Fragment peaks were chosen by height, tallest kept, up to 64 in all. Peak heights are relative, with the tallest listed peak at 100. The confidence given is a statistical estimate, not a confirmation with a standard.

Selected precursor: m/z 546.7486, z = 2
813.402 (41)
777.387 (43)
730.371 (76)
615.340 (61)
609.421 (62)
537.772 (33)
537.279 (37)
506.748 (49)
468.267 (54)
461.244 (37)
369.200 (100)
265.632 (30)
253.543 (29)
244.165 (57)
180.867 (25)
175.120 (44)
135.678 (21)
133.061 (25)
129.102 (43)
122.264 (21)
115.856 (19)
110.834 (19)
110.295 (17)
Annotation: 175.120 is y1; 369.200 is y3; 468.267 is y4; 615.340 is y5; 730.371 is y6; 813.402 is y7-CH4SO
ID: TNM[Oxidation]DFVGHR, 0.99
Elemental formula: C45H69N15O15S
Monoisotopic mass: 1091.4818 Da
Error: +0.7 ppm
Matched intensity: 40%
Bonds covered: 5 of 8
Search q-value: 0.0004

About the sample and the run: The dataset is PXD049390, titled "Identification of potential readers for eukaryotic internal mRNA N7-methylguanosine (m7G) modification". Derived from Homo sapiens. Sample details: strain: HepG2; material: cell lysate; extract: biotinylated RNA probe streptavidin pull-down; fraction: gel band 03. Protease: trypsin. Instrument of acquisition: Orbitrap Fusion Lumos.